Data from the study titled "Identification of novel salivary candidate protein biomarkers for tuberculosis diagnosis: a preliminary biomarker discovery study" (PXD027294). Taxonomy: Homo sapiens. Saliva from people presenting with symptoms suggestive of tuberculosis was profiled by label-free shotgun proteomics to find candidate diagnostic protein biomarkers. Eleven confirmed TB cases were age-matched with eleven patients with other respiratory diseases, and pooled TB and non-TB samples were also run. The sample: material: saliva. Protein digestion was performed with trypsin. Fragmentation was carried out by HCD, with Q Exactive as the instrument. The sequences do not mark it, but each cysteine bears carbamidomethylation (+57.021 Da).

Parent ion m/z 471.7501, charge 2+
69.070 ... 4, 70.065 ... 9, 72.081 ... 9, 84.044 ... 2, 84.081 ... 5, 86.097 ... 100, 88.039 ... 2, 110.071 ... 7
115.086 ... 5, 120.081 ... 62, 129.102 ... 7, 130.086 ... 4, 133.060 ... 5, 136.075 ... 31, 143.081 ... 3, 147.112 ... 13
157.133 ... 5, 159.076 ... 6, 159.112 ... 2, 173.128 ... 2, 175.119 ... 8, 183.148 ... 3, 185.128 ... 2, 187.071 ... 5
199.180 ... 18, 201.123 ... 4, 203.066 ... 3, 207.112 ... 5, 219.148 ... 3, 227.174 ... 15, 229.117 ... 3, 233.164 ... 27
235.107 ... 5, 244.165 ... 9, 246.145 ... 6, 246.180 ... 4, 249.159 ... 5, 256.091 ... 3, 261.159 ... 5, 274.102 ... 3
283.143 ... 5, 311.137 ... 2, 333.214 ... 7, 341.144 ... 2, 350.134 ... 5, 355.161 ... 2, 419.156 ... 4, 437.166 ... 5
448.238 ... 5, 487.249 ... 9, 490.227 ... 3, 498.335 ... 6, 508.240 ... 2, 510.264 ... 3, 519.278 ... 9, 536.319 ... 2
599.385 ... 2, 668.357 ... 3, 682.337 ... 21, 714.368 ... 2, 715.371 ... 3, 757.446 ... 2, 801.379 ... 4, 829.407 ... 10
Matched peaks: 84.044 = E-18 immonium, 84.081 = K-17 immonium, 86.097 = L/I immonium, 133.060 = y1, 136.075 = Y immonium, 199.180 = a2, 227.174 = b2, 261.159 = y2, 519.278 = b4, 682.337 = b5, 829.407 = y6
Candidate: LIEYYKN - 0.55 or another sequence or form - 0.45
Precursor neutral mass: 941.486 Da